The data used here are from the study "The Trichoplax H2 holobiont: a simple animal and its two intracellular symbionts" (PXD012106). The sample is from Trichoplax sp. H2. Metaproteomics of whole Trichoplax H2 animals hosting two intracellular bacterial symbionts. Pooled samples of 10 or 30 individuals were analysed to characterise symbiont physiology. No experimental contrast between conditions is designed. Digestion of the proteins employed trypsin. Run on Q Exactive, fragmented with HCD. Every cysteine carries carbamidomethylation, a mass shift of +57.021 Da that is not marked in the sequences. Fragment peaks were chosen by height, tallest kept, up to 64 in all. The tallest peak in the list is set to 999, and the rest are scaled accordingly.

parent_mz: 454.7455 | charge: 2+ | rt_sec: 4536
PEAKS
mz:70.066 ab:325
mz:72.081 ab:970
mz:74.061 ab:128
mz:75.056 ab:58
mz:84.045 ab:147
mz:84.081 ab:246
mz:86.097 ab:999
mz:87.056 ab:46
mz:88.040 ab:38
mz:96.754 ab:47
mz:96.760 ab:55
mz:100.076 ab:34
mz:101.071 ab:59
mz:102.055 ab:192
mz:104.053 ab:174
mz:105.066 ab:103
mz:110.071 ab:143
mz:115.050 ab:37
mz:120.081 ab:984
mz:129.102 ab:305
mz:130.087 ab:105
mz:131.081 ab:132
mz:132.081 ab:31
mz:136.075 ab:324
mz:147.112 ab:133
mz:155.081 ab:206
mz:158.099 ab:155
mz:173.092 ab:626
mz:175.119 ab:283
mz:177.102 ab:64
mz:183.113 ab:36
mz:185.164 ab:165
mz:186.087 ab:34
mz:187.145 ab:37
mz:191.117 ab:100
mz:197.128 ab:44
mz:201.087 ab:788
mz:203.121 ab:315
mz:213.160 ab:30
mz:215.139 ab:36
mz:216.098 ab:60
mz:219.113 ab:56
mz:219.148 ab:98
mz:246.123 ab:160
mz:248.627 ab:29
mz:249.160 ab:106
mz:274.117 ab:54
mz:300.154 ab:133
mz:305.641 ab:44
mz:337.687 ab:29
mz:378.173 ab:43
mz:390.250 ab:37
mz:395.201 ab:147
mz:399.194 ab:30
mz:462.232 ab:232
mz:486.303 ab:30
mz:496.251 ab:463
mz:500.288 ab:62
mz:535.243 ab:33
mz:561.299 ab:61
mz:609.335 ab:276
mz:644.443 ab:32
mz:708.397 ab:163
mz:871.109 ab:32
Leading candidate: AEVITGYR
P(correct): 99%
Elemental formula: C40H65N11O13; Monoisotopic mass: 907.4763 Da; Error: +0.1 ppm; Explained intensity: 54%; Backbone bonds with an ion: 5 of 7; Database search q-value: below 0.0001; Source protein: Glutamate dehydrogenase (TRIADDRAFT_36699, B3SB32); Neutral mass: 907.476 Da; Stretches of unproven order: A1-E2, G6-Y7
Peak labels: 86.097 (imm L/I) | 72.081 (imm V) | 201.087 (b(2)) | 173.092 (a(2)) | 496.251 (y(4)) | 136.075 (imm Y) | 175.119 (y(1)) | 609.335 (y(5)) | 102.055 (imm E) | 185.164 (internal-VI-CO) | 708.397 (y(6)) | 84.045 (imm E-H2O) | 395.201 (y(3)) | 300.154 (b(3)) | 74.061 (imm T) | 197.128 (internal-IT-H2O) | 378.173 (y(3)-NH3) | 187.145 (internal-IT-CO) | 215.139 (internal-IT) | 213.160 (internal-VI) | 248.627 (y(4) 2+)